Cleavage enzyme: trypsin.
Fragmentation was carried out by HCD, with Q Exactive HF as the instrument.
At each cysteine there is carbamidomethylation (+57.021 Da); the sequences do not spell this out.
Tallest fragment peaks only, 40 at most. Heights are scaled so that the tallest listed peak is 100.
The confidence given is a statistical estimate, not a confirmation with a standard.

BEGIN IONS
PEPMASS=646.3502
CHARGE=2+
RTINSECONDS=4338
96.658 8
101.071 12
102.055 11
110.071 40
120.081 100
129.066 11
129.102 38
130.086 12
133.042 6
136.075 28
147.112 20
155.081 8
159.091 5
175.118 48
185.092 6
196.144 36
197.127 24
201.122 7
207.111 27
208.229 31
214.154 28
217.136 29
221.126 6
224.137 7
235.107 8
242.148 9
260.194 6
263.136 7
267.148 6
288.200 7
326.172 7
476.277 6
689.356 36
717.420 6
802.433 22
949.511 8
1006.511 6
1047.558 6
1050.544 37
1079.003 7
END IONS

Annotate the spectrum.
[(175.118, "y(1)+ +R"), (689.356, "y(6)+"), (802.433, "y(7)+ +L"), (949.511, "y(8)+ +F"), (1050.544, "y(9)+ +T"), (242.148, "b(2)+ +QI"), (224.137, "b(2)-H2O+"), (326.172, "b(3)-NH3+"), (101.071, "a(1)+"), (214.154, "a(2)+"), (201.122, "int LS"), (120.081, "imm F")]

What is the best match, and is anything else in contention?
QITFLSAQIDR
Reliability: very strong, 99%